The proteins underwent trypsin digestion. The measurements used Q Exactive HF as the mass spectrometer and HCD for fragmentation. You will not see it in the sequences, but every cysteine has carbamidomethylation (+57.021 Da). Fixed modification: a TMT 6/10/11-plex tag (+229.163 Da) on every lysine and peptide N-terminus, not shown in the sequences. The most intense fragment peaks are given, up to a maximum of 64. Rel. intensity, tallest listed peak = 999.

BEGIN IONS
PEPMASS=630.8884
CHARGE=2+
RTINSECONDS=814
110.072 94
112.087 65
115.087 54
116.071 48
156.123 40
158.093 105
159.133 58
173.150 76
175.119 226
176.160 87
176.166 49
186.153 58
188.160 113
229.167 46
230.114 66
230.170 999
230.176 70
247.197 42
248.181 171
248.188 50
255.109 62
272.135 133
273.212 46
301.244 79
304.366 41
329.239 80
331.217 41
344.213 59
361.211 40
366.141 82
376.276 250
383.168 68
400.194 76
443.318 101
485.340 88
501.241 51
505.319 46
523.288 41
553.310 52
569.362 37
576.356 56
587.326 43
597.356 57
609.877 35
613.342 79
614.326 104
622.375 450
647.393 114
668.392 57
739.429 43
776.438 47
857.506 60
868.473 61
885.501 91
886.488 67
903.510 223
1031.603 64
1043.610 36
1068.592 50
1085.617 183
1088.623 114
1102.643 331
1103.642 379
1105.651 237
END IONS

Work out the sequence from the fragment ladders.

The precursor m/z of 630.8884 at charge 2+ translates to a neutral mass of 1259.762 Da.

y ladder as read from the C-terminus, with water plus a proton (19.018) as the base:
y1 376.276: +357.258 = K(+229.16)
y2 505.319: +129.043 = E
y3 576.356: +71.037 = A
y4 647.393: +71.037 = A
y5 776.438: +129.045 = E
How far from the last y ion to MH+? 484.33 = perhaps R + V, after taking off the terminal +229.16 (order unknown)

b ladder as read from the N-terminus, with a proton (1.007) as the base:
b1 329.239: +328.232 = V with the terminal +229.16
b2 485.340: +156.101 = R
b? 885.501: +400.161 = an unassigned stretch
MH+ - H2O - last b ion: 357.26 = K(+229.16)

It matches VREAAEK, which is 1259.760 Da by calculation.

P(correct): 0.99
Peak annotations:
ion	m/z
immonium R-NH3	112.087
whole tag	230.170
a1	301.244
b1	329.239
y1	376.276
b2	485.340
y2	505.319
y3	576.356
b3-NH3	597.356
p-NH3++	622.375
y4	647.393
b4-NH3	668.392
b5-NH3	739.429
y5	776.438
a6	857.506
b6-NH3	868.473
b6	885.501